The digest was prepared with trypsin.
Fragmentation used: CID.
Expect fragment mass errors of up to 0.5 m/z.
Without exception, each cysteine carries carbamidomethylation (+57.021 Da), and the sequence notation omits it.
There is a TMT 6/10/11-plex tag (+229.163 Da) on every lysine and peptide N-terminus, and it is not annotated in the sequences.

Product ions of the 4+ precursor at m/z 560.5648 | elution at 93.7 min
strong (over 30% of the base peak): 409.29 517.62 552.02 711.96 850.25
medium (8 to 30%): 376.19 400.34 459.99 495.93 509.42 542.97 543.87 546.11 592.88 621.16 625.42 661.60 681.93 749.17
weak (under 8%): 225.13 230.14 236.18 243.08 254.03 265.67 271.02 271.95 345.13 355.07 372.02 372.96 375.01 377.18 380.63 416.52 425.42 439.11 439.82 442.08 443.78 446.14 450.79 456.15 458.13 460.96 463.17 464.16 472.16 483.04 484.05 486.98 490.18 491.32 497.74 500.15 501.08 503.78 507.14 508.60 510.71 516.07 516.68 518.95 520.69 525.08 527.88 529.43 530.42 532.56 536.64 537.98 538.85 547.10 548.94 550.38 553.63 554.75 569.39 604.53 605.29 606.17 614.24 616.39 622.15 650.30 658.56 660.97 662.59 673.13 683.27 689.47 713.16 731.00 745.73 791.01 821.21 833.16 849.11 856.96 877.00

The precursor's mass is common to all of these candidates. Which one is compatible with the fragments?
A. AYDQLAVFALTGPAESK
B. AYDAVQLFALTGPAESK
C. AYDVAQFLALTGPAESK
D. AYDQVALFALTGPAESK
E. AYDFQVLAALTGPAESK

Answer: B, AYDAVQLFALTGPAESK. Counting the matched b and y ions gives 9 for A, 14 for B, 12 for C, 11 for D and 8 for E.

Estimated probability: 99%
Fragment matches:
  376.19 y1
  377.18 y1 isotope
  409.29 y6++
  459.99 y7++
  463.17 y2
  495.93 b7++
  542.97 y9-H2O++
  552.02 y9++
  625.42 y10++
  661.60 b10++
  681.93 y11++
  711.96 b11++
  749.17 b5